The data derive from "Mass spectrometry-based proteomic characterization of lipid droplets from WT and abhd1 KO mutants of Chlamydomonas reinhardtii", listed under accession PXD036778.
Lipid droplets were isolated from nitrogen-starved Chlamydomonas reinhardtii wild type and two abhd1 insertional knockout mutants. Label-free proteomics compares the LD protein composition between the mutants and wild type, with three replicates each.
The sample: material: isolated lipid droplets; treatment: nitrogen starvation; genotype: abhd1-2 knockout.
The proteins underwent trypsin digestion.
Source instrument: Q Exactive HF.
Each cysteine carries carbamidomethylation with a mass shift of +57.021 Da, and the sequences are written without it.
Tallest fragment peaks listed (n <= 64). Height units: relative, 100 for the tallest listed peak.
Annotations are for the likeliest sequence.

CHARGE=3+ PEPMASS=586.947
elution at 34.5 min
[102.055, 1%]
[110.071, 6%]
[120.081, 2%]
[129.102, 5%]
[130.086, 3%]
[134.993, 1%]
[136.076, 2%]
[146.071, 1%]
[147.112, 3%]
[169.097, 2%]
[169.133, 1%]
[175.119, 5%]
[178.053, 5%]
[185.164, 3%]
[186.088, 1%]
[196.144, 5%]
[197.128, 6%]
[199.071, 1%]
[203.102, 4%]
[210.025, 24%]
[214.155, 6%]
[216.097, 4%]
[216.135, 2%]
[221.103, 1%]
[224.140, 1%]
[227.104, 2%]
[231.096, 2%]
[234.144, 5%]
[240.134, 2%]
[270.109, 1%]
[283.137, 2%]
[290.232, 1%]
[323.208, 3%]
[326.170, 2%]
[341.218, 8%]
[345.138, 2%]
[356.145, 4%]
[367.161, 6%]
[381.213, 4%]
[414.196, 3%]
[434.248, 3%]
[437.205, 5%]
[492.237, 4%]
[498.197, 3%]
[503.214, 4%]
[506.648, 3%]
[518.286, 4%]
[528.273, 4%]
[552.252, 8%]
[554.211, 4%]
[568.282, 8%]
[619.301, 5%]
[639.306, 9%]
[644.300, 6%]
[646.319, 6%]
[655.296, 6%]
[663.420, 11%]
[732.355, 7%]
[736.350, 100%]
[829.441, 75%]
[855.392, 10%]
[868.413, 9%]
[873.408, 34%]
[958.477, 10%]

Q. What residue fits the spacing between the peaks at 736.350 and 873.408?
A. gap=137.058; residue=histidine (H); residue mass=137.059

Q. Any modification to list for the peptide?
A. No reportable modification.

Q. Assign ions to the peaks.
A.
mz,ion
147.112,y1
234.144,y2
381.213,y3
736.350,y6
873.408,y7
437.205,y7^2+
644.300,y11^2+
129.102,y1-H2O
130.086,y1-NH3
216.135,y2-H2O
855.392,y7-H2O
224.140,b2-H2O
326.170,b3-NH3
868.413,b8-H2O
214.155,a2
186.088,internal-NA
203.102,internal-TE-CO
227.104,internal-PE
231.096,internal-TE
345.138,internal-TEN
356.145,internal-PEE
503.214,internal-PEEF
102.055,Imm-E
110.071,Imm-H
120.081,Imm-F

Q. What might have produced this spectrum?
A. QLTENATQHPEEFSK [confident]